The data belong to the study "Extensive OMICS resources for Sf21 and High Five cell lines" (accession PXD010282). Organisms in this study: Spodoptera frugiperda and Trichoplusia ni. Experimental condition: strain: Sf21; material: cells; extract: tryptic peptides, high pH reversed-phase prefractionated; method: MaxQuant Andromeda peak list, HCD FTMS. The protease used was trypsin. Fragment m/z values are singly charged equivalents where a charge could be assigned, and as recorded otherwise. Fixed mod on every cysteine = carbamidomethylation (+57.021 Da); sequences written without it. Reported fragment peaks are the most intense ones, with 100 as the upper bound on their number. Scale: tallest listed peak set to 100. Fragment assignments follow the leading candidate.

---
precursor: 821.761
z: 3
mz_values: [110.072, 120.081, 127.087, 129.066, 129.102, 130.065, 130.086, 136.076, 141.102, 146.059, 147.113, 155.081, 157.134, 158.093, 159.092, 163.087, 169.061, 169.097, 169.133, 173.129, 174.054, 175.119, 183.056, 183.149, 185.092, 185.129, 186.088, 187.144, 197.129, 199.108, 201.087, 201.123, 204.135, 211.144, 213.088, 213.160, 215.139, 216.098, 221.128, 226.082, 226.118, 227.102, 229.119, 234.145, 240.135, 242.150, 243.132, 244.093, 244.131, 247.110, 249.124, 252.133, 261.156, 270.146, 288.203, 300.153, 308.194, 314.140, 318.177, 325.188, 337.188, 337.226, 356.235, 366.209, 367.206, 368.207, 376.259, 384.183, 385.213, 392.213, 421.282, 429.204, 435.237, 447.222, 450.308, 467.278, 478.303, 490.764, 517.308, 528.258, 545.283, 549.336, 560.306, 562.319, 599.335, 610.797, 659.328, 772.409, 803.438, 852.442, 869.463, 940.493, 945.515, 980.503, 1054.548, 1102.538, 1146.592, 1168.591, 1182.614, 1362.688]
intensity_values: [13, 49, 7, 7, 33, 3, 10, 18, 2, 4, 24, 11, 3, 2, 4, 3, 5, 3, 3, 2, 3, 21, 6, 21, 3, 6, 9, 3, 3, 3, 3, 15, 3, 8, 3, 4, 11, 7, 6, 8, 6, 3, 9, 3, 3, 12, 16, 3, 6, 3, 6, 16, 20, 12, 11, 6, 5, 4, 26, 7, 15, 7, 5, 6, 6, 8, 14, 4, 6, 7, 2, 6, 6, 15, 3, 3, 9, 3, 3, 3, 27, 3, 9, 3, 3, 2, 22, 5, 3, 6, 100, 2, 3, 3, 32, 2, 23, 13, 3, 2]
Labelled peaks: y1 (175.119), y4 (545.283), y5 (659.328), y6 (772.409), y7 (869.463), y7 2+ (435.237), y9 (1054.548), y10 (1182.614), b2 (155.081), b3 (252.133), b5 (478.303), b6 (549.336), b9 (940.493), b11 (1168.591), y1-NH3 (158.093), y4-NH3 (528.258), y7-NH3 (852.442), y8-NH3 (980.503), y20-NH3 2+ (1146.592), a2 (127.087), a5 (450.308), internal PIN (325.188), internal PPIL (421.282), imm(F) (120.081), imm(W) (159.092)
Putative peptide: GPPILAEDFLDIQGQPINPWSR 0.99
Molecular formula: C113H171N29O33; Matched intensity: 41%; Cleavages seen: 13 of 21; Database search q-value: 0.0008; Observed mass: 2462.261 Da; Order not shown by the fragments: G1-P2, E7-F9, L10-D11, G14-Q15, P19-S21